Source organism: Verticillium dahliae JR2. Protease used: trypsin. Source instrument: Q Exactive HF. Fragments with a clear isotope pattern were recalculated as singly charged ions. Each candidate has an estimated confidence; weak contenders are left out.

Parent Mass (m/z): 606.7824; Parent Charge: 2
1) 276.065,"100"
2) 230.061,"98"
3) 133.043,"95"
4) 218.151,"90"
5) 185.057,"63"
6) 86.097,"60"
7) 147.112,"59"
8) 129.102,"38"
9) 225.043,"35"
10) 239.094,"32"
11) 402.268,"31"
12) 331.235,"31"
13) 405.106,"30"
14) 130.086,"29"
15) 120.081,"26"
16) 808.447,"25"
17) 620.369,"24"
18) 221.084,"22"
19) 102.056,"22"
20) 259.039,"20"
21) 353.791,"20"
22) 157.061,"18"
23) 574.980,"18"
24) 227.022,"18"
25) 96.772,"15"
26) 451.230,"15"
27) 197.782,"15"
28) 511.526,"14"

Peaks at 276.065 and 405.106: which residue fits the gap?
The distance between the peaks is 129.041, which fits the residue mass of glutamate (E), 129.043.

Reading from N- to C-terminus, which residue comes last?
Lysine [K].

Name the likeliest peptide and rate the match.
C[Carbamidomethyl]DESTFAALAK
Reliability: 99%

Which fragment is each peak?
86.097  Imm-L/I
102.056  Imm-E
120.081  Imm-F
129.102  y(1)-H2O
130.086  y(1)-NH3
133.043  a(1)
147.112  y(1)
218.151  y(2)
276.065  b(2)
331.235  y(3)
402.268  y(4)
405.106  b(3)
620.369  y(6)
808.447  y(8)

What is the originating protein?
Dipeptidyl peptidase 3 (BJF96_g4830, A0AA44WMJ2), residues 120 to 130 (shared; other genes: 1).

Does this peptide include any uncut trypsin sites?
There are none.